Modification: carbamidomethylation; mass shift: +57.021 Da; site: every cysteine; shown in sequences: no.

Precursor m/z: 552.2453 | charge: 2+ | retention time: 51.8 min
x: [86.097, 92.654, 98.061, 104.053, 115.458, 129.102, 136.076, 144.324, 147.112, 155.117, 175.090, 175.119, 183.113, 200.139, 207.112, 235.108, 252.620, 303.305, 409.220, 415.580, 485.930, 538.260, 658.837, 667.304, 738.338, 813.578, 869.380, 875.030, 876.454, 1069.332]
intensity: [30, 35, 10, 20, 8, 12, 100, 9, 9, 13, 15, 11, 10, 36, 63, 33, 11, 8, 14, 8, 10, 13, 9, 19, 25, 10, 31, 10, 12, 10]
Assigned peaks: 175.119 [y1 +R], 409.220 [y3 +FS], 538.260 [y4 +E], 667.304 [y5 +E], 738.338 [y6 +A], 869.380 [y7 +M], 235.108 [b2 +YA], 207.112 [a2], 104.053 [imm. M], 136.076 [imm. Y]
What it could be: {"YAMAEEFSR": 0.99}
PTMs: none
Molecular formula: C48H70N12O16S
Theoretical neutral mass: 1102.4753 Da
Bond coverage: 6 of 8
Protein match: Protein disulfide-isomerase (PDIA3, A0A671XUZ4)
Protein positions: 329-337
Observed mass: 1102.476 Da

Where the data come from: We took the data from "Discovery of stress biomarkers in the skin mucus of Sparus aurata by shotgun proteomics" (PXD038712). The biological material was derived from Sparus aurata. Recorded for this sample: material: skin mucus; treatment: hypoxia. Protease: trypsin. Instrument = Q Exactive.